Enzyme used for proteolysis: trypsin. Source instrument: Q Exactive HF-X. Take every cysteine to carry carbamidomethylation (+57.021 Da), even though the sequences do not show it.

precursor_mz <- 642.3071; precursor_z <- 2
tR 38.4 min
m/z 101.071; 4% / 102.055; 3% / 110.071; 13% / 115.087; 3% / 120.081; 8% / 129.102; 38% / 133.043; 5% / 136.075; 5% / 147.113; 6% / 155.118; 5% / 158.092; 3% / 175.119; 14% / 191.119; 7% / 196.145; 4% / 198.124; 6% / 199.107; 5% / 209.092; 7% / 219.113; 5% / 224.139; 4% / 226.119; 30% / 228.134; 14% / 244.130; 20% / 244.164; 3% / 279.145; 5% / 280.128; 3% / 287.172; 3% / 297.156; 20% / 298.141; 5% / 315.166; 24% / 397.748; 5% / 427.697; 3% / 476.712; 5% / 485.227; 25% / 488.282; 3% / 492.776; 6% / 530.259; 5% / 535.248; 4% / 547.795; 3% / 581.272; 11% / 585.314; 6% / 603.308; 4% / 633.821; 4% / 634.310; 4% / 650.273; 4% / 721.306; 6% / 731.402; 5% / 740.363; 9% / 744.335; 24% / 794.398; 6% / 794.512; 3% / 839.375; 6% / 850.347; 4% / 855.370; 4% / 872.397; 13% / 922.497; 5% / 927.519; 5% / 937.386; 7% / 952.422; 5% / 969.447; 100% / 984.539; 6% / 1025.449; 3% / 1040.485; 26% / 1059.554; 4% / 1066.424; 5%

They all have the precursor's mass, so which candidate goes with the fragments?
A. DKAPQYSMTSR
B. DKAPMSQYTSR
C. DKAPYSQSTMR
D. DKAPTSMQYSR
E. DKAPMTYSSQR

DKAPQYSMTSR, listed as A. How many b and y ions match? 9 for A, 7 for B, 7 for C, 7 for D and 7 for E.

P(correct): 0.99
Fragment assignments:
- y1, 175.119
- y5, 581.272
- y6, 744.335
- y7, 872.397
- y8, 969.447
- y8²⁺, 485.227
- y9, 1040.485
- b2, 244.130
- b3, 315.166
- y1-NH3, 158.092
- y7-NH3, 855.370
- y7-H2O²⁺, 427.697
- y8-NH3, 952.422
- y8-NH3²⁺, 476.712
- b2-H2O, 226.119
- b3-H2O, 297.156
- b3-NH3, 298.141
- a3, 287.172
- Imm-Q, 101.071
- Imm-Y, 136.075